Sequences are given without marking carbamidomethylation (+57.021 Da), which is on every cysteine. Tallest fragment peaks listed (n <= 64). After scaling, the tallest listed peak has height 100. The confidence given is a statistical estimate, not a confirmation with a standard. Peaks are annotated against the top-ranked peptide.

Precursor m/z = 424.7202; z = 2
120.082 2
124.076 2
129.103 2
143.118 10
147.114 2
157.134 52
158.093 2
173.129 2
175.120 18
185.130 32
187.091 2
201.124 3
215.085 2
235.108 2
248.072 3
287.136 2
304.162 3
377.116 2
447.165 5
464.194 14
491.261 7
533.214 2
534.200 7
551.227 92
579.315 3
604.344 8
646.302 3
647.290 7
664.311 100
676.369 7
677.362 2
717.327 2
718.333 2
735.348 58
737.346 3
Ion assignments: {"y1+": 175.12, "y2+": 304.16, "y3+": 464.19, "y4+": 551.23, "y5+": 664.31, "y6+": 735.35, "b2+": 185.13, "y1-NH3+": 158.09, "y2-NH3+": 287.14, "y3-NH3+": 447.17, "y4-H2O+": 533.21, "y4-NH3+": 534.20, "y5-H2O+": 646.30, "y5-NH3+": 647.29, "a2+": 157.13, "int. IS-CO": 173.13, "int. IS": 201.12, "int. SC": 248.07, "int. SCE": 377.12}
Rank 1: LAISCER
Match probability: 99%
Also possible: nothing close
Mods: only the fixed ones; Formula: C34H61N11O12S; Monoisotopic mass: 847.4222 Da; Error: +4.3 ppm; Explained intensity: 88%; Backbone bonds with an ion: 6 of 6; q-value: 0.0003; Measured neutral mass: 847.426 Da; Order not shown by the fragments: none

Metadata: The origin of the sample is Arabidopsis thaliana. Experimental condition: strain: Col-0; genotype: wild type; material: seedlings (cotyledons); treatment: none (no lincomycin); time: 6 days after sowing; extract: soluble protein fraction. Digestion: trypsin. Spectra from Q Exactive.